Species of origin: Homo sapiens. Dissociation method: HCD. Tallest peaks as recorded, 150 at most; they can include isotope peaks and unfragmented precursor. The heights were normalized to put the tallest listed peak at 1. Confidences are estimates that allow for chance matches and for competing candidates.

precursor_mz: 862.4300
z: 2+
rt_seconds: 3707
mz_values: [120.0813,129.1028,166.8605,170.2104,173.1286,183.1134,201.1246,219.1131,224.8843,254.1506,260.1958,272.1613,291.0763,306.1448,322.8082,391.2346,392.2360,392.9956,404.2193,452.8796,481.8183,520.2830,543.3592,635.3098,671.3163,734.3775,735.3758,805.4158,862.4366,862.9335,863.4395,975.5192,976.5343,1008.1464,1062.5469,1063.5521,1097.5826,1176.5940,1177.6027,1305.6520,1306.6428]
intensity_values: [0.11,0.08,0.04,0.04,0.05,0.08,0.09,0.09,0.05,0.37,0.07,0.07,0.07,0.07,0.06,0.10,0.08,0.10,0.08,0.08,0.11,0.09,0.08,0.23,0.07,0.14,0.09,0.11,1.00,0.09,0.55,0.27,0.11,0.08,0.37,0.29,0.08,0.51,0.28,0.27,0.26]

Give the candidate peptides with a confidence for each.
LSAFENSIGAVDEMLK
Confidence: 98%

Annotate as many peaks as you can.
  120.0813 imm(F)
  129.1028 y1-H2O
  173.1286 a2
  183.1134 b2-H2O
  201.1246 b2
  219.1131 int AF
  254.1506 b3-H2O
  260.1958 y2
  272.1613 b3
  306.1448 int SAF
  391.2346 y3
  520.2830 y4
  635.3098 y5
  734.3775 y6
  735.3758 y6 13C
  805.4158 y7
  862.4366 p++
  862.9335 p++ 13C
  975.5192 y9
  1062.5469 y10
  1063.5521 y10 13C
  1176.5940 y11
  1177.6027 y11 13C
  1305.6520 y12